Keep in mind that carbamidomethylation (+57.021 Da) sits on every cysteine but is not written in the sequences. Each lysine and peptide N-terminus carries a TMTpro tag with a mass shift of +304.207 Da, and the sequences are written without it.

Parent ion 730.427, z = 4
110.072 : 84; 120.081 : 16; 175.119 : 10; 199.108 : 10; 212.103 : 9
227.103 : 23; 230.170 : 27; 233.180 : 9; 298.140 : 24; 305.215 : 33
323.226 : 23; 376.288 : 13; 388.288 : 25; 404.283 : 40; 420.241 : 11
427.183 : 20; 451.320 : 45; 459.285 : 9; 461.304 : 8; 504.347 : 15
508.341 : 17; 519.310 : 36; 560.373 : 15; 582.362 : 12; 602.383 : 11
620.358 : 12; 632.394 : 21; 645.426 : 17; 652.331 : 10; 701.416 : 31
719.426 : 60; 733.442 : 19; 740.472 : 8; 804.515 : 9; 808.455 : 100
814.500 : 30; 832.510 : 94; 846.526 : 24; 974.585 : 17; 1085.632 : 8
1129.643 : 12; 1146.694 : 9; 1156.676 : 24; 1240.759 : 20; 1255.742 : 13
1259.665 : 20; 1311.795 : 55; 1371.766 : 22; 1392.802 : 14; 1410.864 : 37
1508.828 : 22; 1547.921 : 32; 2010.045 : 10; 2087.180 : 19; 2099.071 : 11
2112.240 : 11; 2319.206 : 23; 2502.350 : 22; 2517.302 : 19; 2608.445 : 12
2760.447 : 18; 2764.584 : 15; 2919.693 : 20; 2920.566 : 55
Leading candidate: VDISLPEAELHVAKPEMK
Confidence in the match: 0.50
Close rivals: VDLSLPEAELHVAKPEMK - 0.50
Leucine and isoleucine cannot be told apart here.
Precursor neutral mass: 2917.679 Da
Annotated peaks (best match): Imm-H = 110.072, int(PE-CO) = 199.108, int(PE) = 227.103, int(PEA) = 298.140, cleaved tag = 305.215, a(1) = 376.288, b(1) = 404.283, int(PEAE) = 427.183, y(1) = 451.320, int(AK) = 504.347, b(2) = 519.310, y(2) = 582.362, b(3) = 632.394, b(4)-H2O = 701.416, b(4) = 719.426, int(HVAK) = 740.472, a(5) = 804.515, y(4) = 808.455, b(5)-H2O = 814.500, b(5) = 832.510, b(8) = 1129.643, y(5) = 1240.759, y(6) = 1311.795, b(10) = 1371.766, y(7) = 1410.864, b(11) = 1508.828, y(8) = 1547.921, y(13) = 2087.180

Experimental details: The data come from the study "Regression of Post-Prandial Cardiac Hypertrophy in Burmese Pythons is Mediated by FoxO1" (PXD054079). Source species: Python bivittatus. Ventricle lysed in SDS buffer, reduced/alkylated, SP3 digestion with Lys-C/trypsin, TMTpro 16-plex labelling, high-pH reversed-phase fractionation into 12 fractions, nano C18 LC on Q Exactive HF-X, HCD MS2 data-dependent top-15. Sample conditions: material: heart ventricle tissue; mixed: pooled feeding timepoints (TMT multiplex). The protease here was trypsin. For these measurements the instrument was Q Exactive HF-X. Charge deconvolution was applied to those fragments whose charge was readable.